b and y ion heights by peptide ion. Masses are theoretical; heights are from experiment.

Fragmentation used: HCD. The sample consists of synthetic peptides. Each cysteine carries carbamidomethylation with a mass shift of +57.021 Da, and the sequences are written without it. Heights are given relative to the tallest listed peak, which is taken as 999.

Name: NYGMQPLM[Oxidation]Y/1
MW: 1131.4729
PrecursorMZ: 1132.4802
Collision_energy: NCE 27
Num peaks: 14
278.1135 93 b2
329.1166 244 y2
335.1350 132 b3
442.2006 55 y3
466.1755 72 b4
539.2534 999 y4
594.2341 75 b5
667.3120 69 y5
691.2868 20 b6
798.3525 7 y6
804.3709 37 b7
855.3739 14 y7
951.4063 34 b8
1018.4373 14 y8

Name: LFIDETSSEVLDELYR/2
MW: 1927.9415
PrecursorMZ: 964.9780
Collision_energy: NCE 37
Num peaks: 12
175.1190 688 y1
261.1598 999 b2
338.1823 278 y2
451.2664 302 y3
580.3090 786 y4
695.3359 289 y5
907.4883 326 y7
1123.5630 329 y9
1210.5950 682 y10
1311.6427 470 y11
1440.6853 238 y12
1555.7123 389 y13

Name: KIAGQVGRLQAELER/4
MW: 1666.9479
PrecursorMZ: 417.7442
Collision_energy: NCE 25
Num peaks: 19
175.1190 122 y1
209.1264 49 y3²⁺
242.1863 46 b2
249.6554 50 b5²⁺
304.1616 101 y2
309.1663 21 y5²⁺
313.2234 55 b3
370.2449 82 b4
390.8912 26 y10³⁺
462.2929 55 b9²⁺
498.3035 273 b5
507.7882 46 y8²⁺
526.3222 161 b10²⁺
536.2989 999 y9²⁺
546.2882 132 y4
561.8408 305 b11²⁺
585.8331 571 y10²⁺
617.3253 64 y5
626.3621 93 b12²⁺

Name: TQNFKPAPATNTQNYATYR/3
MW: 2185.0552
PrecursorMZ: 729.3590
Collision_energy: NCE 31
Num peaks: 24
175.1190 198 y1
230.1135 785 b2
338.1823 151 y2
344.1565 310 b3
439.2299 297 y3
491.2249 204 b4
510.2671 465 y4
636.3226 180 b12²⁺
673.3304 425 y5
700.3337 129 y12²⁺
700.3519 129 b13²⁺
784.3786 70 y14²⁺
787.3734 999 y6
848.4261 110 y15²⁺
915.4319 571 y7
955.4996 188 b9
978.9818 164 y17²⁺
1016.4796 343 y8
1056.5472 154 b10
1130.5225 171 y9
1170.5902 162 b11
1231.5702 79 y10
1399.6964 64 b13
1567.7500 110 y14

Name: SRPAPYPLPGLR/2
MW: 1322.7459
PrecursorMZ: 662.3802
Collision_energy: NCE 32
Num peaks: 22
175.1190 283 y1
244.1404 474 b2
288.2030 7 y2
326.7107 11 y6²⁺
336.6768 5 b6²⁺
345.2245 10 y3
385.2032 50 b7²⁺
412.2303 58 b4
441.7452 9 b8²⁺
442.2773 92 y4
456.7687 110 y8²⁺
540.8137 87 y10²⁺
618.8642 27 y11²⁺
652.4141 252 y6
672.3464 145 b6
769.3992 7 b7
815.4774 33 y7
912.5302 353 y8
983.5673 58 y9
1036.5575 52 b10
1080.6200 999 y10
1149.6415 101 b11

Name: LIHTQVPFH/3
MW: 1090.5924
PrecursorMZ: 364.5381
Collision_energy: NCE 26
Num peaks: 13
156.0768 999 y1
200.6026 177 y3²⁺
297.1739 71 b5²⁺
303.1452 212 y2
364.2343 149 b3
400.1979 727 y3
433.2194 148 y7²⁺
465.2820 110 b4
489.7614 156 y8²⁺
499.2664 93 y4
593.3406 303 b5
692.4090 29 b6
728.3726 134 y6

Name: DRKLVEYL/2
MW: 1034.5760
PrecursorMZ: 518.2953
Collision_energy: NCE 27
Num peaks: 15
132.1019 198 y1
272.1353 37 b2
295.1652 680 y2
306.6950 35 b5²⁺
371.2163 114 b6²⁺
400.2303 47 b3
424.2078 42 y3
452.7480 841 b7²⁺
460.7818 240 y7²⁺
513.3143 121 b4
523.2762 12 y4
612.3828 428 b5
741.4254 999 b6
764.4553 20 y6
904.4887 224 b7